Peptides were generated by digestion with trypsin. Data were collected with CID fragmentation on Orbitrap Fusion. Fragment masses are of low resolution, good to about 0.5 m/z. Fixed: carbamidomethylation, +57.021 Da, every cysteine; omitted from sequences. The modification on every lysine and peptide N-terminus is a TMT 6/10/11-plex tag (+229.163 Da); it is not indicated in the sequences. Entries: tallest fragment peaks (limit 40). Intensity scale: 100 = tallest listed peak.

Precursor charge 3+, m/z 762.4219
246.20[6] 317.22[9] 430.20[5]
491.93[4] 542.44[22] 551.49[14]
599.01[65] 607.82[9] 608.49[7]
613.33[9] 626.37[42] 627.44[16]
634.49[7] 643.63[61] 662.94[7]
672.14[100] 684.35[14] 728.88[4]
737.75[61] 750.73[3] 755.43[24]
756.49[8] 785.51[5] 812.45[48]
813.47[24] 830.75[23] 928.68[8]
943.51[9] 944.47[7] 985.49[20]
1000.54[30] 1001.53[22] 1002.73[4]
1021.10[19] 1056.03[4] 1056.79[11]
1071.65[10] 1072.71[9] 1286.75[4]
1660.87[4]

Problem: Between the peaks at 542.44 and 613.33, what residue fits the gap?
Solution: The difference is 70.89, which corresponds to alanine (A), residue mass 71.04.

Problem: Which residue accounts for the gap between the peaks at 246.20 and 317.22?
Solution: The distance between the peaks is 71.02, which fits the residue mass of alanine (A), 71.04.

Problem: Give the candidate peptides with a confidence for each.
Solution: AQLAATGSATLAGMGEPVLAAR
ID confidence: high
Close rivals: none found

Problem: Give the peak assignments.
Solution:
  246.20 y2
  317.22 y3
  430.20 y4
  626.37 y6
  755.43 y7
  812.45 y8
  943.51 y9
  1071.65 y11
  750.73 y16 2+
  542.44 b3
  613.33 b4
  684.35 b5
  785.51 b6
  551.49 b10 2+
  607.82 b11 2+
  672.14 b13 2+
  737.75 b14 2+
  830.75 b16 2+
  928.68 b18 2+
  985.49 b19 2+
  1056.03 b21 2+
  599.01 b11-H2O 2+
  662.94 b13-H2O 2+
  643.63 y13 2+ or b12 2+
  1000.54 y10 or b9
  627.44 y6 M+1
  756.49 y7 M+1
  813.47 y8 M+1
  944.47 y9 M+1

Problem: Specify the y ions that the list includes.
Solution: y2, y3, y4, y6, y7, y8, y9, y11 and y16.